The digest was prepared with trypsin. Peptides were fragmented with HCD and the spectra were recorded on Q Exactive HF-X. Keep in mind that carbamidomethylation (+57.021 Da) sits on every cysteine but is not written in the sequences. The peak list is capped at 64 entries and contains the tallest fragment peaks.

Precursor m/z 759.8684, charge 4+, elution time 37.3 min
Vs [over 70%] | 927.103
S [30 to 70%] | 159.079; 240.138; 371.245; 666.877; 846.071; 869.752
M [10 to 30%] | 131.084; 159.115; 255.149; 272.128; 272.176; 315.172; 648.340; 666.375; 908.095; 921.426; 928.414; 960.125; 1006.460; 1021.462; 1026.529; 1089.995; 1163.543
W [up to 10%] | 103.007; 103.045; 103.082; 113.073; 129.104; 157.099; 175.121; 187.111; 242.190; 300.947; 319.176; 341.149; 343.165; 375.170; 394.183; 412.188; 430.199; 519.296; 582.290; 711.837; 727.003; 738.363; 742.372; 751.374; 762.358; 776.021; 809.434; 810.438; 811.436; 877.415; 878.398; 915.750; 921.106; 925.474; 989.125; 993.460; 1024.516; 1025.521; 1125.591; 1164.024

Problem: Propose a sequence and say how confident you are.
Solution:
1) ASVGDAPIFHGSGSTETSNSKENDESIGSR, 90%

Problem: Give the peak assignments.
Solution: 175.121 = y1, 319.176 = y3, 519.296 = y5, 648.340 = y6, 877.415 = y8, 1006.460 = y9, 711.837 = y13++, 762.358 = y14++, 1021.462 = y20++, 1089.995 = y21++, 727.003 = y21+++, 1163.543 = y22++, 776.021 = y22+++, 846.071 = y24+++, 869.752 = y25+++, 908.095 = y26+++, 927.103 = y27+++, 960.125 = y28+++, 989.125 = y29+++, 159.079 = b2, 315.172 = b4, 430.199 = b5, 240.138 = b3-H2O, 412.188 = b5-H2O, 131.084 = a2, 129.104 = int. VG-CO, 157.099 = int. VG, 159.115 = int. SV-CO, 187.111 = int. SV, 272.128 = int. VGD, 341.149 = int. GDAP, 343.165 = int. VGDA

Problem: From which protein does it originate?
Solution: PTS fructose transporter subunit IIC (CNY62_08395, A0A291BZ62, Brochothrix thermosphacta), residues 263 to 292 (not unique: other genes encoding it, 1).

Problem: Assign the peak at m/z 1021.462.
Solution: The peak at m/z 1021.462 is y20++: the last 20 residues (GSGSTETSNSKENDESIGSR), charge 2+.